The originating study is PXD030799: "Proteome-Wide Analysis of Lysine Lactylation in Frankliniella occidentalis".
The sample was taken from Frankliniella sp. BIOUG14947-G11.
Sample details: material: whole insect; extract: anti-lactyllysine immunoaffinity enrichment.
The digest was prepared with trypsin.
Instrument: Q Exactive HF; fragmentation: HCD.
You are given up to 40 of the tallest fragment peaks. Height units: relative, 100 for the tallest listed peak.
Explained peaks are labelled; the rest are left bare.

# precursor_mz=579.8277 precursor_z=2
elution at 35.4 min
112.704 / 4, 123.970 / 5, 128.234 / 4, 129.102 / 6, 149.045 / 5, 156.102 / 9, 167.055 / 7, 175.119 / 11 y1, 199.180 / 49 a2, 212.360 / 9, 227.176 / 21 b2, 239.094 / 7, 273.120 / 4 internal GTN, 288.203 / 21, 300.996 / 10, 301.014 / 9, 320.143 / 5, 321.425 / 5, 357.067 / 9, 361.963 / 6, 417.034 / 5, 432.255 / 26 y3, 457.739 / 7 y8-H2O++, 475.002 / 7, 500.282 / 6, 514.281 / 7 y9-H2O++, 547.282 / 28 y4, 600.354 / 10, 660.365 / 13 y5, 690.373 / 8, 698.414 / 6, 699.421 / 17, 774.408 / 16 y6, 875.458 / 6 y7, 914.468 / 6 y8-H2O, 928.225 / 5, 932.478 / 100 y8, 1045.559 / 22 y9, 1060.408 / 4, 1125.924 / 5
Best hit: ILGTNIDGK(+72.02)R
Certainty: 0.90
Formula: C49H87N15O17
Calculated monoisotopic mass: 1157.6404 Da
Precursor mass error: +0.4 ppm
Intensity explained: 62%
Backbone bonds with an ion: 8 of 9
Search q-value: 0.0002
Protein match: Small ribosomal subunit protein uS13 (LOC113214035, A0A6J1T628)
Residues: 15-24
Neutral mass: 1157.641 Da
Order not shown by the fragments: G8-K9